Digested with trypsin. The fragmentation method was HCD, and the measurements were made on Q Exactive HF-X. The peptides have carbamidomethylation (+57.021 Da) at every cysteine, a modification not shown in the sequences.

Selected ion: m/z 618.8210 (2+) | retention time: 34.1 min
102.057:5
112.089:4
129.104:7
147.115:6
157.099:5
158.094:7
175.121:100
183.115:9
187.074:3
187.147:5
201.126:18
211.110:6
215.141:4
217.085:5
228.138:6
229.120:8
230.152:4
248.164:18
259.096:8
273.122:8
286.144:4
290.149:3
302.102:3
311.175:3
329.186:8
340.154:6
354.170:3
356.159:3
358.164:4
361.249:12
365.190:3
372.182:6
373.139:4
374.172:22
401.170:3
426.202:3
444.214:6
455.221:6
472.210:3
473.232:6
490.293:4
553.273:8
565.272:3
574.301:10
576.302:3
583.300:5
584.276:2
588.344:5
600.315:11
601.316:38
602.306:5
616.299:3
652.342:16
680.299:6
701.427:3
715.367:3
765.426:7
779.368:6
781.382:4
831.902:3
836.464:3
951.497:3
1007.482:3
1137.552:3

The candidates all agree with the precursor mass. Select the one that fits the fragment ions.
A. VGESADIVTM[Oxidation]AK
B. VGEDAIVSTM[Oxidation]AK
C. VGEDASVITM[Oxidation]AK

B fits best. Matching the b and y ions to the spectrum gives 7 for A, 12 for B and 10 for C.

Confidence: 99%
Assigned peaks: 102.057 is imm(E), 129.104 is a2, 147.115 is y1, 157.099 is b2, 201.126 is y2-NH3, 286.144 is b3, 365.190 is y3, 401.170 is b4, 444.214 is a5, 472.210 is b5, 553.273 is y5, 588.344 is y6-CH4SO, 652.342 is y6, 701.427 is y7-CH4SO, 765.426 is y7, 836.464 is y8, 951.497 is y9, 1137.552 is y11
Probable co-eluting peptide: EVEVVDEAAM[Oxidation]K (2+), giving 229.120 is b2, 358.164 is b3, 565.272 is y5, 680.299 is y6, 779.368 is y7, 1007.482 is y9